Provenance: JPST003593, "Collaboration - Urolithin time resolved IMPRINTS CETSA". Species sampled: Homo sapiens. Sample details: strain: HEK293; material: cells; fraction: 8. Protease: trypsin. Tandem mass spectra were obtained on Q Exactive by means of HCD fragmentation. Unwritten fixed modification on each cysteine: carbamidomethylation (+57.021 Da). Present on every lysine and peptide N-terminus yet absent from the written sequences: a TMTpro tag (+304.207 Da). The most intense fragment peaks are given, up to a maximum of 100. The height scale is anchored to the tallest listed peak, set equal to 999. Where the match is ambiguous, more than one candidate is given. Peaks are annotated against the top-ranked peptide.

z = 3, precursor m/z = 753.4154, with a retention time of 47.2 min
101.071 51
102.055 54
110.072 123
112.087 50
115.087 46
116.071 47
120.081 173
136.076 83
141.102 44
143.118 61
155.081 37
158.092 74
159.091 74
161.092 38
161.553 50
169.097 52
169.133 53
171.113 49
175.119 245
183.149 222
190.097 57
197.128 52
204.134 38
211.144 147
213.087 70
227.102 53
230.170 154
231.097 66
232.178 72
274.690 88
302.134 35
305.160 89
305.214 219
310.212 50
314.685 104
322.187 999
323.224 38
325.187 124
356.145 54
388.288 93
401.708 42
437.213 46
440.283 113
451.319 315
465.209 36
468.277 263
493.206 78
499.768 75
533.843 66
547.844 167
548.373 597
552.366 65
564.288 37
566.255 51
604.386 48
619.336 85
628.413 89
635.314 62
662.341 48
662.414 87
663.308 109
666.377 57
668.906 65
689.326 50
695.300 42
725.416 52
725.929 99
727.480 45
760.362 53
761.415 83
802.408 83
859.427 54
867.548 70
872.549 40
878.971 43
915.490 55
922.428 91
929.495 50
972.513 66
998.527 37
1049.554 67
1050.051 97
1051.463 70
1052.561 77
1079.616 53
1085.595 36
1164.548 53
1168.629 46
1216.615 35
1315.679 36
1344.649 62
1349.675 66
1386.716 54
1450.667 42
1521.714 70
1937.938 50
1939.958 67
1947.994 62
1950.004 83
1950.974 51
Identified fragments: 322.187 (y2+); 175.119 (y1+); 305.214 (cleaved tag); 120.081 (imm. F); 547.844 (b5++); 725.929 (b8++); 922.428 (y7+); 305.160 (y2-NH3+); 158.092 (y1-NH3+); 1051.463 (y8+); 1521.714 (y13+); 668.906 (b7++); 102.055 (imm. E); 1164.548 (y9+); 566.255 (y4+); 101.071 (imm. Q); 112.087 (imm. R-NH3); 604.386 (b6++); 437.213 (y3+); 1450.667 (y12+); 695.300 (y5+)
Candidate: KAGTQIENIEEDFR
How sure: 0.99
Mods: only the fixed ones | Chemical formula: C86[13C]14H162N22[15N]4O32 | Calculated mass: 2257.2200 Da | Error: +2.0 ppm | Explained intensity: 31% | Bonds covered: 11 of 13 | Stretches of unproven order: G3-Q5